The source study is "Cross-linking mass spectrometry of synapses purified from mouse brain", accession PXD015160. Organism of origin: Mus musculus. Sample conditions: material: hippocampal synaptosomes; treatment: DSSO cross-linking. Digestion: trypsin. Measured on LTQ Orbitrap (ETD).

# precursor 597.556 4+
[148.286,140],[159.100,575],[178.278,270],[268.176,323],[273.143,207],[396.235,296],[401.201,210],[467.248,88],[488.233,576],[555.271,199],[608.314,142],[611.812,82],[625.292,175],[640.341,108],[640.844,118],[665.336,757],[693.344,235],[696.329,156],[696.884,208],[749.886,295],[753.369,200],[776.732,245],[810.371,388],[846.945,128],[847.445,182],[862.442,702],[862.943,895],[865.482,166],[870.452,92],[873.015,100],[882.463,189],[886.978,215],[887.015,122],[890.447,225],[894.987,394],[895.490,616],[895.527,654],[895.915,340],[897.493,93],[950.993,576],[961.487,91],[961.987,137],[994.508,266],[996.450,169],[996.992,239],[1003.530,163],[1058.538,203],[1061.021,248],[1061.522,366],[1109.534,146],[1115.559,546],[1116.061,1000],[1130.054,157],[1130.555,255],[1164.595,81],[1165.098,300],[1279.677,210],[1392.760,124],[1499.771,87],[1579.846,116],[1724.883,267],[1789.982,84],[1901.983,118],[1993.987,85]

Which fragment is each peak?
159.100: z(1)
268.176: c(2)
273.143: z(2)
396.235: c(3)
401.201: z(3)
488.233: z(4)
555.271: z(9)²⁺
608.314: c(5)
611.812: z(10)²⁺
625.292: z(5)
640.341: c(11)²⁺
640.844: c(11)²⁺ iso1
665.336: c(6)
693.344: z(11)²⁺
696.329: z(6)
696.884: c(12)²⁺
749.886: z(12)²⁺
753.369: z(19)³⁺
810.371: z(7)
846.945: c(14)²⁺
847.445: c(14)²⁺ iso1
862.442: z(14)²⁺
862.943: z(14)²⁺ iso1
882.463: c(15)²⁺
890.447: c(8)
950.993: c(16)²⁺
994.508: c(17)²⁺
996.450: z(8)
996.992: z(17)²⁺
1003.530: c(9)
1058.538: c(18)²⁺
1061.021: z(18)²⁺
1061.522: z(18)²⁺ iso1
1109.534: z(9)
1115.559: c(19)²⁺
1116.061: c(19)²⁺ iso1
1279.677: c(11)
1392.760: c(12)
1499.771: z(12)+H
1724.883: z(14)+H
1993.987: z(17)+H

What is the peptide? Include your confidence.
LHQDPGQPLYILWNAHSQNR
Match probability: 0.99
Other contenders: nothing close

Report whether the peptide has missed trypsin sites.
No site was missed.

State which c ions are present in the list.
c2, c3, c5, c6, c8, c9, c11, c12, c14, c15, c16, c17, c18 and c19.

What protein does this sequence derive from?
DENN domain containing 4A (Dennd4a, E9Q8V6), residues 1724 to 1743.